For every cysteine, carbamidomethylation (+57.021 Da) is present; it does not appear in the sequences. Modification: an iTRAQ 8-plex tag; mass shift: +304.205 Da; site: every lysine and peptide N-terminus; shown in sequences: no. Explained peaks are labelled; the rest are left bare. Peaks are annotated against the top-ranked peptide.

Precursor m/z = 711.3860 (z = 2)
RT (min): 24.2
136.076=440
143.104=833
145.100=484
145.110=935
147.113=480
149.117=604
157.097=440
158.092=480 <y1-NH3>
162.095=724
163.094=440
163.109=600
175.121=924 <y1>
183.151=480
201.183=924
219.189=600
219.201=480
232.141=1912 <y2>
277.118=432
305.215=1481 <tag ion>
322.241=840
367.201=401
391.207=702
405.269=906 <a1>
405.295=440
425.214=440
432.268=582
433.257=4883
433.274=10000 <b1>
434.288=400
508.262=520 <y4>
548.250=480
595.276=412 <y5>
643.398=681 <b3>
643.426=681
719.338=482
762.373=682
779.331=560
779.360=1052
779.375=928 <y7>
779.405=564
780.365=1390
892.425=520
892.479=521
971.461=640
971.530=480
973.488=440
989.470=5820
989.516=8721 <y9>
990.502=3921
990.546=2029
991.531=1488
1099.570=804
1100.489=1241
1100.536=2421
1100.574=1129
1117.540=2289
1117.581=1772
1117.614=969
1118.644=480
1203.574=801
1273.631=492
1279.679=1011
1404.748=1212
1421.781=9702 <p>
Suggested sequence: QPLPSSFEGR
Assignment confidence: 0.99
Modified residues: only the fixed ones; Elemental formula: C56[13C]7H100N17[15N]O19; Theoretical neutral mass: 1420.7617 Da; Mass error: -3.0 ppm; Bonds covered: 6 of 9; Protein match: Methionine--tRNA ligase, cytoplasmic (MARS1, A0ABI7YV69); Residues: 205-214; Taxon: Felis catus

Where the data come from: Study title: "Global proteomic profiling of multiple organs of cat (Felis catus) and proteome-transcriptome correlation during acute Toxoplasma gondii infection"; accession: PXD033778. The sample originates from Felis catus. Conditions of this sample: time: 7 days post-infection. Proteolysis: trypsin. The data come from TripleTOF 5600.